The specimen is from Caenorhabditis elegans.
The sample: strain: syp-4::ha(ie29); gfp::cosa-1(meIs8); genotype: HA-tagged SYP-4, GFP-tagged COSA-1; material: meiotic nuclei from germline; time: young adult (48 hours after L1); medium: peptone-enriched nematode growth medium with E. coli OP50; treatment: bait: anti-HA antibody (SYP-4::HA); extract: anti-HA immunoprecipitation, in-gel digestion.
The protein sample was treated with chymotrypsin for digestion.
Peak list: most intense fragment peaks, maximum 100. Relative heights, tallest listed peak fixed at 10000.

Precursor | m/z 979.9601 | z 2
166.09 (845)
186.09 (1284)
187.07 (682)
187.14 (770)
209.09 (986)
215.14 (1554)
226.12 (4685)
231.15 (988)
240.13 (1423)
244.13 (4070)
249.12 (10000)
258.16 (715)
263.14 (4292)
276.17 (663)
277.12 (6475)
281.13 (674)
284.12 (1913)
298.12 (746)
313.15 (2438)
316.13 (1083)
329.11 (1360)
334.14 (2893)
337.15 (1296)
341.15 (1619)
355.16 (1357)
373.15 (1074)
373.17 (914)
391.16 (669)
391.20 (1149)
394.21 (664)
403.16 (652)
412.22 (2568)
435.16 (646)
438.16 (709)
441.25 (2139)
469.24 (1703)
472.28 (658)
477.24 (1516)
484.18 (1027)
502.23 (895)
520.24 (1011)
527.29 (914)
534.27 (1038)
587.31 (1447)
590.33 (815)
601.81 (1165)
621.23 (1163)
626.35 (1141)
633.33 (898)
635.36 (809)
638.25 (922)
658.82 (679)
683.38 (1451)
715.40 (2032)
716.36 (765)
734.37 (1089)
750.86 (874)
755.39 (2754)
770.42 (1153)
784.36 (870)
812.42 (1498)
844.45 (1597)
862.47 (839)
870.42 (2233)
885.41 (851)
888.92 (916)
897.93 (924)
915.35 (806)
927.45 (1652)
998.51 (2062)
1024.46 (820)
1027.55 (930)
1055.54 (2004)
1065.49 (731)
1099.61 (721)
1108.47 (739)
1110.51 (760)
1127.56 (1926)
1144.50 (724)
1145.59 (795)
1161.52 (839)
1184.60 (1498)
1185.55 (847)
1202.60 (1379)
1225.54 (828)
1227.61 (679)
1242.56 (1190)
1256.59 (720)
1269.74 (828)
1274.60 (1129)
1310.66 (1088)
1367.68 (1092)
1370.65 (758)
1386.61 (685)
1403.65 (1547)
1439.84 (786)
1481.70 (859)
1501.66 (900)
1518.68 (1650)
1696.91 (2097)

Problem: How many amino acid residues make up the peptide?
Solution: A total of 18 residues.

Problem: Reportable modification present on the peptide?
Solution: Nope.

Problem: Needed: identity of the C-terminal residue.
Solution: Residue: phenylalanine (F).

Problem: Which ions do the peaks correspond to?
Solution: 166.09 = y1, 313.15 = y2, 441.25 = y3, 1027.55 = y8, 1310.66 = y11, 1367.68 = y12, 277.12 = b2, 334.14 = b3, 1161.52 = b12, 1274.60 = b13, 1403.65 = b14, 1518.68 = b15, 316.13 = b3-H2O, 403.16 = b4-H2O, 915.35 = b10-NH3, 1144.50 = b12-NH3, 1256.59 = b13-H2O, 1386.61 = b14-NH3, 1501.66 = b15-NH3, 888.92 = b17-NH3^2, 249.12 = a2, 284.12 = internal-PGE, 341.15 = internal-GPGE, 355.16 = internal-EDK-H2O, 373.17 = internal-EDK, 391.20 = internal-DKF, 412.22 = internal-PGEK, 472.28 = internal-EKTL, 520.24 = internal-EDKF, 626.35 = internal-PGEKTL

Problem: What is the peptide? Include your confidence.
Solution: FEGSGNGPGEKTLEDKFF
How sure: almost certain, 99%

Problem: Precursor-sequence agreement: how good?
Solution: -0.1 ppm, based on a calculated m/z of 979.9602.

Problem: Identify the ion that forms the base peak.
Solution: The signal at m/z 249.12 corresponds to a2, namely the first 2 residues (FE), charge 1+, minus CO.

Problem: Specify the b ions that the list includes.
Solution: b2, b3, b12, b13, b14 and b15.

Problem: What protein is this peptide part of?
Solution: V-type proton ATPase subunit (vha-16, Q95YD5), residues 275 to 292.